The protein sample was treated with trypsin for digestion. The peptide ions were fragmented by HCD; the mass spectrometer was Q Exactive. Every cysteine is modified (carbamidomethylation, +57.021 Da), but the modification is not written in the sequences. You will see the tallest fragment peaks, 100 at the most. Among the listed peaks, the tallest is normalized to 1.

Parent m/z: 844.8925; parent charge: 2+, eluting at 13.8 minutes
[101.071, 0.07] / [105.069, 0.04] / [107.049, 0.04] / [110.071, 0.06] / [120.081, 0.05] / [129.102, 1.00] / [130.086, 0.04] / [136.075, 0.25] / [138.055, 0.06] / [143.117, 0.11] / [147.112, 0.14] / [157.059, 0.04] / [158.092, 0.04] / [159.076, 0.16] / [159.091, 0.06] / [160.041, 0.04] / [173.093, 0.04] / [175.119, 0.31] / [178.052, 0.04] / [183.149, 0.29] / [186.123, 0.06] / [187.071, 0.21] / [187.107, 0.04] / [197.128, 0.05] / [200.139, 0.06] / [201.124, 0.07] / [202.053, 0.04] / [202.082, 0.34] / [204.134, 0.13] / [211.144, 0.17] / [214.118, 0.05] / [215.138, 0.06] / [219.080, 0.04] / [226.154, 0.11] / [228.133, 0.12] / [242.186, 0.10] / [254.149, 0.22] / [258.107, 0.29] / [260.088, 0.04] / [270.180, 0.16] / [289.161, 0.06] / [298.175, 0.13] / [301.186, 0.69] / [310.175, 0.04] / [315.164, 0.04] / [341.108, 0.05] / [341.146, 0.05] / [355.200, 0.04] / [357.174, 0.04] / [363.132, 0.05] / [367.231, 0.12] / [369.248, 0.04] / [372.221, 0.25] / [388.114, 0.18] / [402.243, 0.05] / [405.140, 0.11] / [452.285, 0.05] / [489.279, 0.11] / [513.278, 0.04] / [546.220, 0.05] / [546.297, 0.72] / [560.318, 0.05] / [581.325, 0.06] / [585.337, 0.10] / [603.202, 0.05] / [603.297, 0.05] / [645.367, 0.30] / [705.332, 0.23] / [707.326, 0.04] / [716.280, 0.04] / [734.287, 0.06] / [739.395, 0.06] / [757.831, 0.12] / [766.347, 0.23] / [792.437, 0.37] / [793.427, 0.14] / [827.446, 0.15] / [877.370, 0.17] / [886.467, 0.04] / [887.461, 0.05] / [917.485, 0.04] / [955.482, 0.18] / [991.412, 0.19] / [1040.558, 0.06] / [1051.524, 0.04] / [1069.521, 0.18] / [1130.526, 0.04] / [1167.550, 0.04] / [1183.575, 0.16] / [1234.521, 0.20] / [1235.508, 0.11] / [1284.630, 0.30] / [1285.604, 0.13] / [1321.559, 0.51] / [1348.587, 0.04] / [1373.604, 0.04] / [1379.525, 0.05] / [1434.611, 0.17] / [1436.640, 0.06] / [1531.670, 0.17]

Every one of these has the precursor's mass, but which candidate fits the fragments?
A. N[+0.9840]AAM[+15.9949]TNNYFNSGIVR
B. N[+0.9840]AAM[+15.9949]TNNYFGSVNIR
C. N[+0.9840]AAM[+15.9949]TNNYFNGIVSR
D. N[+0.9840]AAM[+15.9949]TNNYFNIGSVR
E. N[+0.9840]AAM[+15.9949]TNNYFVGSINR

E (N[+0.9840]AAM[+15.9949]TNNYFVGSINR).

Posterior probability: 85%
Fragment annotation: immonium F = 120.08, immonium Y = 136.08, y1-17 = 158.09, a2 = 159.08, y1 = 175.12, b2 = 187.07, b3 = 258.11, y2 = 289.16, internal SIN = 315.16, b4-64 = 341.15, internal M[+15.9949]TN = 363.13, b4-17 = 388.11, y3 = 402.24, b4 = 405.14, y4 = 489.28, y5 = 546.30, b6-17 = 603.20, y6 = 645.37, y12-18^2+ = 707.33, b7-18 = 716.28, b7 = 734.29, y7 = 792.44, y8 = 955.48, y9-18 = 1051.52, y10 = 1183.58, y11 = 1284.63